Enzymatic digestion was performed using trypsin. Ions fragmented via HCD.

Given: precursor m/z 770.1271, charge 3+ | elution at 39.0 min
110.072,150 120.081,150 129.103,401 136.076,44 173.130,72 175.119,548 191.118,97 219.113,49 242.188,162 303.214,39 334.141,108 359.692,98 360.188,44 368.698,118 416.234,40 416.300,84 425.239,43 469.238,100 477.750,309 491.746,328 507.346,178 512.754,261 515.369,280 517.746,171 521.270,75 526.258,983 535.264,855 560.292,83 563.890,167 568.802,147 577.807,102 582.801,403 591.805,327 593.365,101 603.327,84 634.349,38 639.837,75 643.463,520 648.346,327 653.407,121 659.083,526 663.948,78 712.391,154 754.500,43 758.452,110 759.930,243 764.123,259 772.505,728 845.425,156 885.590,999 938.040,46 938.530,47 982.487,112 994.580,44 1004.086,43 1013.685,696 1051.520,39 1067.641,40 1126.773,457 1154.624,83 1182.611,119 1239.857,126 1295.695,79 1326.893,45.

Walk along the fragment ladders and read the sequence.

With a charge of 3+, the precursor at m/z 770.1271 amounts to 2307.359 Da as a neutral molecule.

The y-ion series, read from the C-terminus, with a start of 19.018 (water plus a proton):
y1 175.119: +156.101 = R
y2 303.214: +128.095 = K
y3 416.300: +113.086 = L/I
y4 515.369: +99.069 = V
y5 643.463: +128.094 = K
y6 772.505: +129.042 = E
y7 885.590: +113.085 = L/I
y8 1013.685: +128.095 = K
y9 1126.773: +113.088 = L/I
y10 1239.857: +113.084 = L/I
y11 1326.893: +87.036 = S
Subtract the last y ion from the whole peptide (MH+): 981.47 = an open gap

Reading the b ions from the N-terminus, with a proton (1.007) as the start:
b2 219.113: +218.106 = a gap (could be A + F, in either order)
b3 334.141: +115.028 = D
b5 603.327: +269.186 = a gap (could be L/I + R, in either order)
b7 845.425: +242.098 = a gap (could be N + Q, in either order)
b8 982.487: +137.062 = H
b10 1182.611: +200.124 = a gap (could be L/I + S, or T + V, in either order)
b11 1295.695: +113.084 = L/I

So far the sequence reads [218.106 Da]D[269.186 Da][242.098 Da]HSLLKLEKVLKR, with masses in place of the unread parts. Mass does not tell L from I, so L stands for either.

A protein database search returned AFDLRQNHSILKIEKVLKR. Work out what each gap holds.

218.106 = AF (calculated 218.106)
269.186 = LR (calculated 269.185)
242.098 = QN (calculated 242.102)
Total: 2307.354 Da calculated, 2307.359 Da from the precursor.

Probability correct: 99%
Identified fragments: y(1) at 175.119, y(2) at 303.214, y(3) at 416.300, y(4) at 515.369, y(5) at 643.463, y(6) at 772.505, y(7) at 885.590, y(8) at 1013.685, y(8)^2 at 507.346, y(9) at 1126.773, y(9)^2 at 563.890, y(10) at 1239.857, y(11) at 1326.893, y(11)^2 at 663.948, y(16)^3 at 659.083, b(2) at 219.113, b(3) at 334.141, b(5) at 603.327, b(7) at 845.425, b(8) at 982.487, b(8)^2 at 491.746, b(9)^2 at 535.264, b(10) at 1182.611, b(10)^2 at 591.805, b(11) at 1295.695, b(11)^2 at 648.346, b(12)^2 at 712.391, b(18)^2 at 1067.641, y(6)-H2O at 754.500, b(9)-H2O at 1051.520, b(9)-H2O^2 at 526.258, b(10)-H2O^2 at 582.801, b(11)-NH3^2 at 639.837, b(13)-H2O^2 at 759.930, b(16)-H2O^2 at 938.040, b(16)-NH3^2 at 938.530, b(17)-H2O^2 at 994.580, a(2) at 191.118, parent-H2O^3 at 764.123, int. LK at 242.188, imm. H at 110.072, imm. F at 120.081